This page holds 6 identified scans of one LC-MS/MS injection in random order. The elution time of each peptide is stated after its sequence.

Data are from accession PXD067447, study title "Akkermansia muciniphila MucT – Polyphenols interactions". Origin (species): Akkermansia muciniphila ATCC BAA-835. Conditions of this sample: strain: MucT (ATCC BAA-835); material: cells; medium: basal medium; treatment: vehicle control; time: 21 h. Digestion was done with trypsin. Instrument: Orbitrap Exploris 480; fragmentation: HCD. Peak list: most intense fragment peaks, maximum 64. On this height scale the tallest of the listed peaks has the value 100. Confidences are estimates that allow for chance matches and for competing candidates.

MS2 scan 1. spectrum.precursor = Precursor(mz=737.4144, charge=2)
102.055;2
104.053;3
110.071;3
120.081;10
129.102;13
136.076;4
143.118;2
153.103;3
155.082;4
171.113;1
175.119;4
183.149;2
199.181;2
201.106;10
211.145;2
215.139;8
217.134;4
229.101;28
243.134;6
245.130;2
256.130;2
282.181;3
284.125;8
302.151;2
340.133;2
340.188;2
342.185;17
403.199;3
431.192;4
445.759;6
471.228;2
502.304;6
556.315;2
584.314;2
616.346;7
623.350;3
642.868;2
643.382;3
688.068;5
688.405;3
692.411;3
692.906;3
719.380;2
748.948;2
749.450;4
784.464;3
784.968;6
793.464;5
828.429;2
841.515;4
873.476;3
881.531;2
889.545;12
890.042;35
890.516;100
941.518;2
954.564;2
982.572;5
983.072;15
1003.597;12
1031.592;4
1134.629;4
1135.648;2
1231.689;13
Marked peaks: 890.52 (y8), 229.10 (int PM), 342.19 (int PML), 1231.69 (y11), 1003.60 (y9), 201.11 (int PM-CO), 120.08 (Imm-F), 215.14 (a2), 616.35 (y11++), 243.13 (b2), 445.76 (y8++), 502.30 (y9++), 793.46 (y7), 1134.63 (y10), 175.12 (y1), 155.08 (int PG), 104.05 (Imm-M), 623.35 (y5), 873.48 (y8-NH3), 183.15 (int LP-CO), 102.06 (Imm-E), 211.15 (int LP), 584.31 (b5), 471.23 (b4), 340.19 (b3), 245.13 (int ML), 143.12 (int GL-CO), 556.32 (a5), 171.11 (int GL)
Best hit: LEPMLPGLSTLFR
Probability correct: 99%
tR = 49.4 min

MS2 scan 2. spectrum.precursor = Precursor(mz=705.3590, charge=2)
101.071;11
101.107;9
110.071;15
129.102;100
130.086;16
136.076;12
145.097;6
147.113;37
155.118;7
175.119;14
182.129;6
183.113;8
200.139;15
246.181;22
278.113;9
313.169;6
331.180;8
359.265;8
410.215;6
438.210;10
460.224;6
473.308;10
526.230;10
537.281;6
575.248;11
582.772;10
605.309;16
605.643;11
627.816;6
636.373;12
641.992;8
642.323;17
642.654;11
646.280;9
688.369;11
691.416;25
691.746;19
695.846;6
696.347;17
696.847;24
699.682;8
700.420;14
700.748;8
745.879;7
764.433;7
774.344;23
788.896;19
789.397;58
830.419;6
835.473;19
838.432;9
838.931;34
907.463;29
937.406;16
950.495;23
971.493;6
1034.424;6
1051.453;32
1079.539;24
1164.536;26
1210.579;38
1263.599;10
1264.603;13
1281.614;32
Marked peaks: 129.10 (y1-H2O), 1210.58 (y10), 147.11 (y1), 1051.45 (b9), 1281.61 (y11), 1164.54 (b10), 1079.54 (y9), 696.85 (prec-NH3++), 950.50 (y8), 774.34 (b7), 246.18 (y2), 835.47 (y7), 696.35 (prec-H2O++), 130.09 (y1-NH3), 937.41 (b8), 200.14 (b2), 1264.60 (b11 iso1), 136.08 (Imm-Y), 636.37 (y5), 575.25 (b5), 101.07 (Imm-Q), 1263.60 (b11), 526.23 (b9++), 582.77 (b10++), 473.31 (y4), 278.11 (int YN), 646.28 (b6), 101.11 (a1), 331.18 (b3), 183.11 (b2-NH3), 359.27 (y3), 764.43 (y6), 313.17 (b3-H2O), 1034.42 (b9-NH3), 460.22 (b4), 182.13 (b2-H2O)
Best hit: KAMEDAQYNLVK
Probability correct: 99%
tR = 17.3 min

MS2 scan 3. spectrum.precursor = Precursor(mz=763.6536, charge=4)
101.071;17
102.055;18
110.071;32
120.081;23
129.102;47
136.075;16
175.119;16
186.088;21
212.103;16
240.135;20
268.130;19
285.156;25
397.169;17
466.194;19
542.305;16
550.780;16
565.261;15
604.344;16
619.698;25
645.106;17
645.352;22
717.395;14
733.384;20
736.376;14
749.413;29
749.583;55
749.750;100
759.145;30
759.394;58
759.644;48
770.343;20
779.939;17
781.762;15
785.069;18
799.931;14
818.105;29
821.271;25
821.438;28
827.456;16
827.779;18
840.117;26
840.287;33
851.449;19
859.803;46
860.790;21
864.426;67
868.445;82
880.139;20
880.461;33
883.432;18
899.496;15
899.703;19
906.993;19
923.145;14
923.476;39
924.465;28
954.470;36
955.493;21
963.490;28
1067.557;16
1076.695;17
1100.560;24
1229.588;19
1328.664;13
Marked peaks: 868.45 (y16++), 864.43 (y8), 759.39 (prec-NH3++++), 759.64 (prec-NH3++++ iso1), 923.48 (y17-H2O++), 110.07 (Imm-H), 759.15 (prec-H2O++++), 818.11 (y22+++), 963.49 (y9), 285.16 (b3), 1100.56 (y10), 120.08 (Imm-F), 186.09 (b2), 880.14 (y24+++), 733.38 (y7), 1229.59 (y11), 268.13 (b3-NH3), 102.06 (Imm-E), 785.07 (y21+++), 101.07 (a1), 397.17 (b4-NH3), 604.34 (y6), 175.12 (y1), 550.78 (y10++), 923.15 (y25+++), 1328.66 (y12)
Best hit: QGVESVVFDKVQPNPVVEHVMEASSLAR
Probability correct: 90%
tR = 40.6 min

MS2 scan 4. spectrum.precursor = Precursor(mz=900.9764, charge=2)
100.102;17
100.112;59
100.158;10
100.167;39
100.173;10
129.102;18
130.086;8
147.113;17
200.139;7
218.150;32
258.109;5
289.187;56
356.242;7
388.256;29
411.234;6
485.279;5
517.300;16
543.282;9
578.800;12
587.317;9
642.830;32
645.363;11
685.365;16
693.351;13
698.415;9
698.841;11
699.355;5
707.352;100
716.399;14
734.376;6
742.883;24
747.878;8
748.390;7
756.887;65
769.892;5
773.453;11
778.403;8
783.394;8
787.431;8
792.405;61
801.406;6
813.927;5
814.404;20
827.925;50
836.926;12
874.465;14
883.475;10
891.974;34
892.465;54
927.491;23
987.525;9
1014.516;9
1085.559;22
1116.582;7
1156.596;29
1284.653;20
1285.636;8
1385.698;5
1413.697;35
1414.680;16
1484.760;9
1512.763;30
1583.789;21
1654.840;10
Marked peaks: 707.35 (b13++), 756.89 (b14++), 792.41 (b15++), 289.19 (y3), 892.47 (prec-NH3++), 827.93 (b16++), 1413.70 (b13), 891.97 (prec-H2O++), 642.83 (b12++), 218.15 (y2), 1512.76 (b14), 388.26 (y4), 1156.60 (b11), 927.49 (b8), 1085.56 (b10), 1583.79 (b15), 1284.65 (b12), 814.40 (b7), 129.10 (y1-H2O), 147.11 (y1), 517.30 (y5), 685.37 (b6), 874.47 (y9), 716.40 (y7), 578.80 (b11++), 698.84 (b13-NH3++), 645.36 (y6), 1654.84 (b16), 543.28 (b10++), 1014.52 (b9), 783.39 (b15-H2O++), 747.88 (b14-H2O++), 787.43 (y8), 130.09 (y1-NH3), 356.24 (b3), 1116.58 (y11), 200.14 (b2), 801.41 (y15++), 258.11 (int QE), 1385.70 (a13), 485.28 (b4)
Best hit: AKREAEELSAAQEVAAK
Probability correct: 99%
tR = 15.0 min

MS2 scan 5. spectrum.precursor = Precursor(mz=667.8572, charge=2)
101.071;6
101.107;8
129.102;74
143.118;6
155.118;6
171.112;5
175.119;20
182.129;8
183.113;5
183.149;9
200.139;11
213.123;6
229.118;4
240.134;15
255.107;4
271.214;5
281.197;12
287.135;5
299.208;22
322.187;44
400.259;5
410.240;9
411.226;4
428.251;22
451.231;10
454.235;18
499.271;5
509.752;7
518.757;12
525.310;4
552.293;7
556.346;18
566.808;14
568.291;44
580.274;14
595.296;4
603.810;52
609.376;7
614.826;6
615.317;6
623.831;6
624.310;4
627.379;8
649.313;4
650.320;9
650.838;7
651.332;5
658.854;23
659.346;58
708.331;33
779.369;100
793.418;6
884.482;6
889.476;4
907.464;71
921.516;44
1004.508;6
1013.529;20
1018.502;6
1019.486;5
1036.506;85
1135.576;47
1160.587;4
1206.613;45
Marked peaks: 779.37 (y6), 1036.51 (y8), 907.46 (y7), 659.35 (prec-NH3++), 603.81 (y10++), 1135.58 (y9), 1206.61 (y10), 322.19 (y2), 568.29 (y9++), 708.33 (y5), 658.85 (prec-H2O++), 299.21 (b3), 428.25 (b4), 175.12 (y1), 1013.53 (b9), 454.24 (y7++), 556.35 (b5), 580.27 (y4), 518.76 (y8++), 281.20 (b3-H2O), 200.14 (b2), 451.23 (y3), 410.24 (b4-H2O), 627.38 (b6), 101.11 (a1), 182.13 (b2-H2O), 509.75 (y8-H2O++), 609.38 (b6-H2O), 1018.50 (y8-H2O), 101.07 (Imm-Q), 143.12 (int AV-CO), 884.48 (b8), 271.21 (a3), 183.11 (b2-NH3), 171.11 (int AV), 400.26 (a4), 1019.49 (y8-NH3), 411.23 (b4-NH3), 229.12 (int VE), 1160.59 (b10), 595.30 (y10-NH3++)
Best hit: KAVEKAQEEFR
Probability correct: 99%
tR = 9.0 min

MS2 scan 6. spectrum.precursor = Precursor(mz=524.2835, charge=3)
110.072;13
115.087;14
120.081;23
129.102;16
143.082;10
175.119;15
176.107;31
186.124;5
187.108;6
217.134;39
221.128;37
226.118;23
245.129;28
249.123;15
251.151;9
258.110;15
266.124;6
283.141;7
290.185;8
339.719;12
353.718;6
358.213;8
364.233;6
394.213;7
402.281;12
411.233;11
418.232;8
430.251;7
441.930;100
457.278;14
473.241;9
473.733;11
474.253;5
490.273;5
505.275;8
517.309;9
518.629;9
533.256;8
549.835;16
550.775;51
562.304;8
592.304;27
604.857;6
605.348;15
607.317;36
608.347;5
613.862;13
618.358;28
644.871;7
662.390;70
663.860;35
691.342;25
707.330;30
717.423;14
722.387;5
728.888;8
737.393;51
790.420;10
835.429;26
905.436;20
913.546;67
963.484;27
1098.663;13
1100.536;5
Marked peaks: 550.78 (y10++), 737.39 (y13++), 217.13 (a2), 607.32 (y11++), 663.86 (y12++), 707.33 (y7), 245.13 (b2), 963.48 (y9), 592.30 (y6), 835.43 (y8), 120.08 (Imm-F), 175.12 (y1), 110.07 (Imm-H), 473.73 (y9-NH3++), 473.24 (y9-H2O++), 728.89 (y13-NH3++), 358.21 (b3), 505.28 (y5), 364.23 (int ILH), 1100.54 (y10), 490.27 (b8++)
Best hit: PFILHQKDSSTAAR
Probability correct: 99%
Probably co-isolated: FTPQGKPVVTDVKR (3+, m/z 524.64): 249.12 (b2), 402.28 (y3), 517.31 (y4), 618.36 (y5), 717.42 (y6), 913.55 (y8), 1098.66 (y10)
tR = 12.3 min